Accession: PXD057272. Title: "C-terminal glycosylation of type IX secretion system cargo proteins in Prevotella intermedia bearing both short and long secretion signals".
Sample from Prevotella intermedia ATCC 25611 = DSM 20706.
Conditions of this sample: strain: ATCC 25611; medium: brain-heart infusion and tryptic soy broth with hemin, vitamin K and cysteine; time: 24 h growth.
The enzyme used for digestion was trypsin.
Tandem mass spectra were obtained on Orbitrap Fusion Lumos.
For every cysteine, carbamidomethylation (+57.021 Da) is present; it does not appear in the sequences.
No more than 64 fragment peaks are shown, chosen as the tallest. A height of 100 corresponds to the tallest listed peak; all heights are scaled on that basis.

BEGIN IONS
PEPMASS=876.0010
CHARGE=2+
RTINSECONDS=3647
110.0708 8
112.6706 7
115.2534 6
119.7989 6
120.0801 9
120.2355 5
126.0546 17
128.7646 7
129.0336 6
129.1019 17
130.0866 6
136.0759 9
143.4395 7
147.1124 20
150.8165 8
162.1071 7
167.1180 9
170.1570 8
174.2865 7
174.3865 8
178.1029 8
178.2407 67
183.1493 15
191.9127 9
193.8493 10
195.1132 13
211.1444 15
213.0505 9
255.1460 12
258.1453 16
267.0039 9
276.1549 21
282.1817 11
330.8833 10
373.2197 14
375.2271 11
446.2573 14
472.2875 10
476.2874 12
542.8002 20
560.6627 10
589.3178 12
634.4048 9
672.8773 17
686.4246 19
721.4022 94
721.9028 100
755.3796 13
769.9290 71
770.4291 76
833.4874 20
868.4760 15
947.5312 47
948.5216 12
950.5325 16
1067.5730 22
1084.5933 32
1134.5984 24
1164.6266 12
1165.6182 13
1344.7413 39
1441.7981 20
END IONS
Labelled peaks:
147.1124  y1
276.1549  y2
375.2271  y3
446.2573  y4
589.3178  y5
1134.5984  y10
1344.7413  y12
672.8773  y12++
1441.7981  y13
721.4022  y13++
769.9290  y14++
950.5325  b9
129.1019  y1-H2O
130.0866  y1-NH3
258.1453  y2-H2O
282.1817  internal PLA
476.2874  internal PPPLA
120.0801  Imm-F
721.9028  y13++ M+1
770.4291  y14++ M+1
Candidate: LVPPPLAFDVLE(me)AVEK, fairly confident
PTMs: methylation on E12
Chemical formula: C84H135N17O23
Calculated monoisotopic mass: 1749.9917 Da
Intensity explained: 51%
Bonds covered: 10 of 15
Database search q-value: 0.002
Protein match: Fructose-1,6-bisphosphate aldolase, class II (fba, A0A2A6ECV4)
Residues: 210-225
Taxon: Prevotella intermedia